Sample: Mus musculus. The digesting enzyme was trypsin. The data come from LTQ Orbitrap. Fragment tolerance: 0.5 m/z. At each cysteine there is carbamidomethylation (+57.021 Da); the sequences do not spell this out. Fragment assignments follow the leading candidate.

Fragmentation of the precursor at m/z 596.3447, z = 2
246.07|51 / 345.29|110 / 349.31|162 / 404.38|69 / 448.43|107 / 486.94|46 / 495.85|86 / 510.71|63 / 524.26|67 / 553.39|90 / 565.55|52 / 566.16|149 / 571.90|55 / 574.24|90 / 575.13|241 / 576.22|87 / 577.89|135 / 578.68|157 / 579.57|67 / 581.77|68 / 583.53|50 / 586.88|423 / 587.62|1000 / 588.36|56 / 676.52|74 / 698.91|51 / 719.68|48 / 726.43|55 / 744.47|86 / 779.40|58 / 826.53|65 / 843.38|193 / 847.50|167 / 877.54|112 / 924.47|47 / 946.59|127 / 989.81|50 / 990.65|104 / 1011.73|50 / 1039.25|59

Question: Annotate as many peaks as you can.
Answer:
  349.31 y3
  448.43 y4
  719.68 y7
  847.50 y8
  946.59 y9
  246.07 b2
  345.29 b3
  574.24 b5
  744.47 b7
  843.38 b8
  726.43 b7-H2O
  826.53 b8-NH3
  587.62 precursor-H2O++

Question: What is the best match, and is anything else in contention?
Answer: NMVQTAVVPVK(+6)
Probability correct: 0.99

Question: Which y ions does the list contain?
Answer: y3, y4, y7, y8 and y9.

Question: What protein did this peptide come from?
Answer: Nuclear inhibitor of protein phosphatase 1 (Ppp1r8, Q8R3G1), residues 224 to 234.

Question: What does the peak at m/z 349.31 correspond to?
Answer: What appears at m/z 349.31 is y3, namely the last 3 residues (PVK), charge 1+.